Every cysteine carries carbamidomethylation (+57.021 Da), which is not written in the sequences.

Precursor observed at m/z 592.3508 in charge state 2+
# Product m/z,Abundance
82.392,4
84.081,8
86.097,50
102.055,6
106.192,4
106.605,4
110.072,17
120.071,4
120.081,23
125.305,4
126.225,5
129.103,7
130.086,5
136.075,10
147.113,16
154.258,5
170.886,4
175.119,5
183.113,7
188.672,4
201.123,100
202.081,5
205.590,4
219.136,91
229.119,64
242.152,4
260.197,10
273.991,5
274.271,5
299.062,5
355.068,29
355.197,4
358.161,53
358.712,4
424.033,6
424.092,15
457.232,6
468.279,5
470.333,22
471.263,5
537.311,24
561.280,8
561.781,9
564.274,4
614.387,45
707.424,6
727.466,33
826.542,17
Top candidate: DLEVIGSPIIK [0.99]
Mods: none
Precursor error: +0.9 ppm
Order not shown by the fragments: D1-L2, G6-S7, P8-I9
Peak labels:
a2	201.123
b2	229.119
b3	358.161
imm. L/I	86.097
y6	614.387
y7	727.466
y4	470.333
y8	826.542
y1	147.113
y2	260.197
imm. K-NH3	84.081
y1-H2O	129.103
b4	457.232
imm. E	102.055
y1-NH3	130.086
internal IGSP	355.197

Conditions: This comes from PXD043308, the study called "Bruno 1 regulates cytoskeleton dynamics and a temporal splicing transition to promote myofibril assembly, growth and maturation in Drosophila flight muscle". Material from Drosophila melanogaster was analysed. Conditions of this sample: material: flight muscle. Enzymatic digestion was performed using trypsin. Instrument: Q Exactive HF (fragmentation by HCD).